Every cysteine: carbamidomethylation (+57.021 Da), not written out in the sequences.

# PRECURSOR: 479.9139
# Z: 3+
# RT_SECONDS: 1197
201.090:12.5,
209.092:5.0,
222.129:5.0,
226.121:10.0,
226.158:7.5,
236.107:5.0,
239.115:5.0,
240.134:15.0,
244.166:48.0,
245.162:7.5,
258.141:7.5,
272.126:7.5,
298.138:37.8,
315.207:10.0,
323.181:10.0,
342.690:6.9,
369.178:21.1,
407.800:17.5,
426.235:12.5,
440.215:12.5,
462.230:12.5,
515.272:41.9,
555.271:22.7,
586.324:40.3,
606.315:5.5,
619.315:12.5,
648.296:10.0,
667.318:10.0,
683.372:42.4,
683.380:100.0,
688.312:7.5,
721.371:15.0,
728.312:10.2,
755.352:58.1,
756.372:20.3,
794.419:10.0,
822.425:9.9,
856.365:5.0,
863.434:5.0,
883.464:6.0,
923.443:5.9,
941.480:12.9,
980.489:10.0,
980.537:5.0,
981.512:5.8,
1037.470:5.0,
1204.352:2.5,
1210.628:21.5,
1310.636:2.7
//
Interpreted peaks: 201.09 = b2; 240.13 = int. PAA; 244.17 = y2; 258.14 = y5++; 272.13 = int. AAE; 298.14 = int. PAE; 315.21 = y3; 369.18 = b7-H2O++; 426.24 = y4-H2O; 440.22 = b4-H2O; 462.23 = b9++; 515.27 = y5; 555.27 = b5; 586.32 = y6; 619.32 = y12++; 683.37 = y7; 755.35 = b7; 794.42 = y8-H2O; 883.46 = y9; 923.44 = b9; 980.49 = y10
Match: AEEKPAEPAAEAPK
Estimated probability: 99%
Could also be: none in contention
Chemical formula: C62H100N16O23
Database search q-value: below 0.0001

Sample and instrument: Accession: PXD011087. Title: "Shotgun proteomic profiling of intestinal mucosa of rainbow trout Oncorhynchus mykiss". Biological source: Oncorhynchus mykiss. The protein sample was treated with trypsin for digestion. What were the spectra measured on? TripleTOF 5600.